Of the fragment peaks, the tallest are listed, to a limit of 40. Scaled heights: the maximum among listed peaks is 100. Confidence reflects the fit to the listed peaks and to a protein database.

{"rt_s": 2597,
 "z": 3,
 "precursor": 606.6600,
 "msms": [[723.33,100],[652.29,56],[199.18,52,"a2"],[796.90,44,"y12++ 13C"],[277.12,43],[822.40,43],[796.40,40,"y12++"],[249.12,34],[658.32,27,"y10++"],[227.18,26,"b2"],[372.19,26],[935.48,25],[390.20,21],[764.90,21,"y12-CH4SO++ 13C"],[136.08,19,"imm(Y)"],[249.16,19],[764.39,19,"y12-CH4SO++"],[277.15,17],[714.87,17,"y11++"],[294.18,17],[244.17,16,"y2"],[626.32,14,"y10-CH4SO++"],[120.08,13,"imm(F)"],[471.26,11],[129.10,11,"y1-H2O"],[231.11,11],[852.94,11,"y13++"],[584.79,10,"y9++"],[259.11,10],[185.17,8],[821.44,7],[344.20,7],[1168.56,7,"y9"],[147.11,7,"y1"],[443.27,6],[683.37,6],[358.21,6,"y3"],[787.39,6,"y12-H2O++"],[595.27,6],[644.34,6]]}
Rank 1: ILYLFYEDM[+15.9949]KKNPK 90%
Mods: oxidation on M9 | Elemental formula: C86H132N18O23S | Calculated monoisotopic mass: 1816.9433 Da | Neutral mass: 1816.958 Da

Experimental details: The sample material stems from Homo sapiens. The digest was prepared with trypsin. Tandem mass spectra were obtained by HCD.